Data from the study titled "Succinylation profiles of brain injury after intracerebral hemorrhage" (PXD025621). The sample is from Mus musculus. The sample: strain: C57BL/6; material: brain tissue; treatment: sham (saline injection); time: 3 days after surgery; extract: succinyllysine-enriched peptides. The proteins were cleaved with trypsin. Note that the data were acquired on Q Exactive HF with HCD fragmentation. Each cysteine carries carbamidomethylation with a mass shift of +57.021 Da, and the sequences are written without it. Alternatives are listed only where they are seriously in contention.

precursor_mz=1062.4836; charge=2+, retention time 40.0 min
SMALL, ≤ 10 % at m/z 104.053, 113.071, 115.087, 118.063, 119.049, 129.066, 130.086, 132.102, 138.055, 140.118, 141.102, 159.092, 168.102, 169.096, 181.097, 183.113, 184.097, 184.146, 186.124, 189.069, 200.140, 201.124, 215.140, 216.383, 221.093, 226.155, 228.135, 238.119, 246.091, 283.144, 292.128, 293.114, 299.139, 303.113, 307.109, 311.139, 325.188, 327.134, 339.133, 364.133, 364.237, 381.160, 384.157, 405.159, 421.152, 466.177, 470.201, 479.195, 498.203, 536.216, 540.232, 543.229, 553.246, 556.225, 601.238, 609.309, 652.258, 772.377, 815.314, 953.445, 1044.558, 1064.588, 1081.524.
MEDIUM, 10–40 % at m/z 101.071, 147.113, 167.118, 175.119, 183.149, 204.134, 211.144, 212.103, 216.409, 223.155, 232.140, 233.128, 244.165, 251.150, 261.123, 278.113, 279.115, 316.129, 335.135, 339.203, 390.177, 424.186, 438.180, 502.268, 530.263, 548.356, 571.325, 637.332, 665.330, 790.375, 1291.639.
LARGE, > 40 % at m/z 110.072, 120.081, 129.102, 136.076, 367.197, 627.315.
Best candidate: GMGGYYGFPLQYYPYYGK
Posterior probability: 0.99
Chemical formula: C105H134N20O26S | Mass error: +1.3 ppm | Matched intensity: 47% | Protein's organism: Mus musculus | Peptide ends: one end was not made by the enzyme | Order not shown by the fragments: G1-M2, Y6-F8, P9-Q11
Fragment ions: 147.113 (y_1); 204.134 (y_2); 367.197 (y_3); 530.263 (y_4); 627.315 (y_5); 790.375 (y_6); 953.445 (y_7); 1291.639 (y_10); 189.069 (b_2); 246.091 (b_3); 303.113 (b_4); 466.177 (b_5); 129.102 (y_1-H2O); 130.086 (y_1-NH3); 186.124 (y_2-H2O); 815.314 (b_8-H2O); 438.180 (a_5); 278.113 (GGY internal); 339.203 (PLQ internal); 384.157 (GYY internal); 424.186 (YYP internal); 502.268 (PLQY internal); 665.330 (PLQYY internal); 101.071 (imm Q); 104.053 (imm M); 120.081 (imm F); 136.076 (imm Y)